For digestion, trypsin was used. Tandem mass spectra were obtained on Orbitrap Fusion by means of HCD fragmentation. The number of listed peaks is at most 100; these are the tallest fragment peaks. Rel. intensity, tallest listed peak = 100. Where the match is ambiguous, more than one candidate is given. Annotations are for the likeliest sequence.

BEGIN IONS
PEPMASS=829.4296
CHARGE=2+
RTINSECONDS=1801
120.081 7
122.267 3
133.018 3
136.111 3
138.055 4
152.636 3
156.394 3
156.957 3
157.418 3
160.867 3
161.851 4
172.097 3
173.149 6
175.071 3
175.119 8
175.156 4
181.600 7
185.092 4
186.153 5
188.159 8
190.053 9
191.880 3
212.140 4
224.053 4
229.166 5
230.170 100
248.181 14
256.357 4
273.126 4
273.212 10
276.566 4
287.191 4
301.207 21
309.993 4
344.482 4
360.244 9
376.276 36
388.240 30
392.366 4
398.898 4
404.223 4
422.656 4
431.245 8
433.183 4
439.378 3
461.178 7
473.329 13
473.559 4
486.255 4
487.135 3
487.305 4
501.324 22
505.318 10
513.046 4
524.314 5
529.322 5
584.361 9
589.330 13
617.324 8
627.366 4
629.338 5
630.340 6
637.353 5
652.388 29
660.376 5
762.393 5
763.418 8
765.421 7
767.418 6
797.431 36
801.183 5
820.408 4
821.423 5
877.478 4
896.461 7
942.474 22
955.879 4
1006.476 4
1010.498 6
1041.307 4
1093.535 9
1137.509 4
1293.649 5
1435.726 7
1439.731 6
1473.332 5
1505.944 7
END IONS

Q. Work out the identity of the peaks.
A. {"y1": 376.276, "y2": 505.318, "y3": 652.388, "y4": 767.418, "y5": 896.461, "y6": 1010.498, "b1": 301.207, "b2": 388.240, "b3": 501.324, "b5": 762.393, "b7": 1006.476, "y2-H2O": 487.305, "y7-CH4SO": 1093.535, "y9-CH4SO": 1293.649, "b4-CH4SO": 584.361, "b4-H2O": 630.340, "b7-CH4SO": 942.474, "a1": 273.212, "a2": 360.244, "a3": 473.329, "precursor-CH4SO(2+)": 797.431, "imm. F": 120.081, "whole tag": 230.170}

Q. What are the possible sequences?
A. (+229.16)-ASLM(+15.99)NEDFEK(+229.16), secure, 99%

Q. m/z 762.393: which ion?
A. That peak, m/z 762.393, is b5: the first 5 residues (ASLMN), charge 1+.